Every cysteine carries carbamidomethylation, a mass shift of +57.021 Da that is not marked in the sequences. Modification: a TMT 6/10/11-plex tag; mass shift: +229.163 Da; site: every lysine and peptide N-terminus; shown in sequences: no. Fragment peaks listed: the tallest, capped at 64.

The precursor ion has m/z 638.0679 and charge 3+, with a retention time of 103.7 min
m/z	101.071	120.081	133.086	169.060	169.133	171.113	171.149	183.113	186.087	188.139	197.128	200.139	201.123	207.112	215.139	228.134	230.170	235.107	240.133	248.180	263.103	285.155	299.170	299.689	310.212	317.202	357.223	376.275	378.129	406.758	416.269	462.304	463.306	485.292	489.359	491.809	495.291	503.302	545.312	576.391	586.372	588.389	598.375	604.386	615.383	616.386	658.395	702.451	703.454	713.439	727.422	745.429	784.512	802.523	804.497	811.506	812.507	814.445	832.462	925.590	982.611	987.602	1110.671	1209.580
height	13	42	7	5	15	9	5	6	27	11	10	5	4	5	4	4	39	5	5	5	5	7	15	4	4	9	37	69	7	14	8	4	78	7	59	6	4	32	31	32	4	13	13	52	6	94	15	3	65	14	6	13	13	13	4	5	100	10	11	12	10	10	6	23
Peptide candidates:
1. SVSLPVIGQVVDLK - very strong, 99%
Modifications: only the fixed ones
Monoisotopic mass: 1911.1810 Da
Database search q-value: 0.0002
Explained peaks: 101.071 [Q immonium], 169.133 [int(PV-CO)], 171.113 [int(IG)], 183.113 [int(SL-H2O)], 186.087 [int(GQ)], 197.128 [int(PV)], 200.139 [int(QV-CO)], 201.123 [int(SL)], 228.134 [int(QV)], 230.170 [cleaved tag], 285.155 [int(GQV)], 299.170 [int(IGQ)], 310.212 [int(LPV)], 317.202 [b1], 376.275 [y1], 416.269 [b2], 485.292 [b3-H2O], 489.359 [y2], 495.291 [int(PVIGQ)], 503.302 [b3], 586.372 [y3-H2O], 588.389 [a4], 598.375 [b4-H2O], 604.386 [y3], 616.386 [b4], 703.454 [y4], 713.439 [b5], 784.512 [y5-H2O], 802.523 [y5], 812.507 [b6], 925.590 [b7], 982.611 [b8], 987.602 [y7], 1110.671 [b9]

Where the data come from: Derived from Equus caballus. Experimental condition: material: saliva; mixed conditions: acute abdominal disease and healthy horses with pooled internal standard. The enzyme used for digestion was trypsin. The spectra were recorded on Q Exactive Plus.